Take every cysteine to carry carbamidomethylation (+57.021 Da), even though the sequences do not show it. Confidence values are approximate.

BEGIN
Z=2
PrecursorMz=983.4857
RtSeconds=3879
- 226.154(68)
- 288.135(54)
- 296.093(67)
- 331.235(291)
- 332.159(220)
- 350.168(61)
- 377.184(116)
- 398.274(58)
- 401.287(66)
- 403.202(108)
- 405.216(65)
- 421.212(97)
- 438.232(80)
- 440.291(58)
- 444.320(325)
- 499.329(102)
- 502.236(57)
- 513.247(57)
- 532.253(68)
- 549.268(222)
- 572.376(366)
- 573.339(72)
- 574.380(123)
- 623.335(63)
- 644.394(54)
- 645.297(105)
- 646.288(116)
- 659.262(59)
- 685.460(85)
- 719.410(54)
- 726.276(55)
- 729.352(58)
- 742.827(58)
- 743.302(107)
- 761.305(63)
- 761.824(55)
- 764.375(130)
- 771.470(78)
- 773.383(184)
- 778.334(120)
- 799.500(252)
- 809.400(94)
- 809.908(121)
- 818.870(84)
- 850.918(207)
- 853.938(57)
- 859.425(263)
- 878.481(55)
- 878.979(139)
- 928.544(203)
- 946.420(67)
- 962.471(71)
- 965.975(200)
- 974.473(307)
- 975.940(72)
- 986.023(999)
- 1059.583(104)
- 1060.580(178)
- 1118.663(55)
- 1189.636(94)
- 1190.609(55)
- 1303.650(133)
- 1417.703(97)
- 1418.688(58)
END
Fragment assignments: 331.235 [y3], 332.159 [b3-H2O], 350.168 [b3], 403.202 [b4-H2O], 421.212 [b4], 444.320 [y4], 549.268 [b5], 572.376 [y5], 645.297 [b6-H2O], 646.288 [b6-NH3], 685.460 [y6], 761.305 [b7-NH3], 764.375 [y13-H2O 2+], 773.383 [y13 2+], 778.334 [b7], 799.500 [y7], 850.918 [y15-NH3 2+], 859.425 [y15 2+], 928.544 [y8], 974.473 [parent-H2O 2+], 1059.583 [y9], 1303.650 [y11], 1417.703 [y12]
Matches:
1) FTTAQNDEMENLQILAK [99%]
Calculated mass: 1964.9513 Da | Explained intensity: 49% | Neutral mass: 1964.957 Da | Residues whose order the peaks leave open: F1-T2, L15-K17

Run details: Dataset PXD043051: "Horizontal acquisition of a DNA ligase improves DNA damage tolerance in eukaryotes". The sample was obtained from Adineta vaga. The proteins underwent trypsin digestion. MS used: timsTOF Pro.